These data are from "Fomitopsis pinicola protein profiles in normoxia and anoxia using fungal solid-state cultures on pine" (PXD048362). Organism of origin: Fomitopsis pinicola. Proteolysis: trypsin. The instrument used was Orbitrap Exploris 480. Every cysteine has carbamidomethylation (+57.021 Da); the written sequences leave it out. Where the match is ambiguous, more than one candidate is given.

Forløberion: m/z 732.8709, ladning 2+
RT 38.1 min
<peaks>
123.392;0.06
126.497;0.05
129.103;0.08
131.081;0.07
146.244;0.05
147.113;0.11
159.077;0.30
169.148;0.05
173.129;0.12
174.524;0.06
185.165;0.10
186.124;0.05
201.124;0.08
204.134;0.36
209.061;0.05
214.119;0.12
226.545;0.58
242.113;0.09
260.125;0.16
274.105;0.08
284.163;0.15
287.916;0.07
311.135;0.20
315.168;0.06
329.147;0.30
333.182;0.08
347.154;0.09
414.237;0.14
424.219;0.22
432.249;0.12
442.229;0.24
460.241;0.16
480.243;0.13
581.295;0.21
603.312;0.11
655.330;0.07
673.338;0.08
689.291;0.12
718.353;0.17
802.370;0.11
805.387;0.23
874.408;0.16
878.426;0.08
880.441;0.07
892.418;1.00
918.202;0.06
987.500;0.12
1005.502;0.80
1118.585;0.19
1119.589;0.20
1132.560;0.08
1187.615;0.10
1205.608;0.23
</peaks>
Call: TGTSLISSHTFEGK
Estimated probability: 99%
Elemental formula: C63H101N17O23 | Precursor error: +1.1 ppm | Protein match: Uncharacterized protein (FOMPIDRAFT_1023367, S8EDJ6)
Explained peaks: y1 (147.113), y2 (204.134), y3 (333.182), y4 (480.243), y5 (581.295), y6 (718.353), y7 (805.387), y8 (892.418), y9 (1005.502), y10 (1118.585), y11 (1205.608), y11^2 (603.312), b2 (159.077), b3 (260.125), b4 (347.154), b5 (460.241), b11 (1132.560), y1-18 (129.103), y2-18 (186.124), y3-18 (315.168), y8-18 (874.408), y9-18 (987.500), y11-18 (1187.615), y13-18^2 (673.338), b3-18 (242.113), b4-18 (329.147), b5-18 (442.229), a2 (131.081), a5 (432.249), internal-SL-28 (173.129), internal-SL (201.124), y10 isotope (1119.589)